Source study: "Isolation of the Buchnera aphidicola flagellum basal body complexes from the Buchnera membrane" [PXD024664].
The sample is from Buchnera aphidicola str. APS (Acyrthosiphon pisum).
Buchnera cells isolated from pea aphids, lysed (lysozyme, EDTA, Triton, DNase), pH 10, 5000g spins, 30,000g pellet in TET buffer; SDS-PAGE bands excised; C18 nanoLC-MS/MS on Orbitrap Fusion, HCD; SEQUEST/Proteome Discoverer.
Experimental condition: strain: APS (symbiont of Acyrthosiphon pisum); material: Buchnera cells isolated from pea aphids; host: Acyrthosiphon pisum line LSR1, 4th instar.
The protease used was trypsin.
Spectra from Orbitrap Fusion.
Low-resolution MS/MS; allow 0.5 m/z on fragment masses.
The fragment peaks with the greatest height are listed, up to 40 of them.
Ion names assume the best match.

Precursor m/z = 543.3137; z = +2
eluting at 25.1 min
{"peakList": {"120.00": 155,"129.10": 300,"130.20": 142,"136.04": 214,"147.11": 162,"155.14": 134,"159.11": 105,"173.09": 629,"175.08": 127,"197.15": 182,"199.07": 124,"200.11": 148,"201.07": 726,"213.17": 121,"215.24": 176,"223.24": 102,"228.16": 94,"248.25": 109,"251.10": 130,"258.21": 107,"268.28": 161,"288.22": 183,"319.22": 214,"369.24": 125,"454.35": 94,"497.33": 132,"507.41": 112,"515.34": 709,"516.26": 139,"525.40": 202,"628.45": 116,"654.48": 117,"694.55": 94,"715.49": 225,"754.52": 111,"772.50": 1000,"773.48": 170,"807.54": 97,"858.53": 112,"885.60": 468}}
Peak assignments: 147.11 -> y1; 248.25 -> y2; 319.22 -> y3; 515.34 -> y5; 258.21 -> y5^2+; 628.45 -> y6; 715.49 -> y7; 772.50 -> y8; 885.60 -> y9; 201.07 -> b2; 129.10 -> y1-H2O; 497.33 -> y5-H2O; 754.52 -> y8-H2O; 173.09 -> a2; 516.26 -> y5 iso1; 773.48 -> y8 iso1
ID: AEIGSLPVATK
Match probability: 99%
Modified residues: none | Elemental formula: C48H84N12O16 | Monoisotopic mass: 1084.6128 Da | Mass error: +0.0 ppm | Matched intensity: 62% | Bond coverage: 8 of 10 | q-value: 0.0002 | Precursor neutral mass: 1084.613 Da | Stretches of unproven order: A1-E2, P7-V8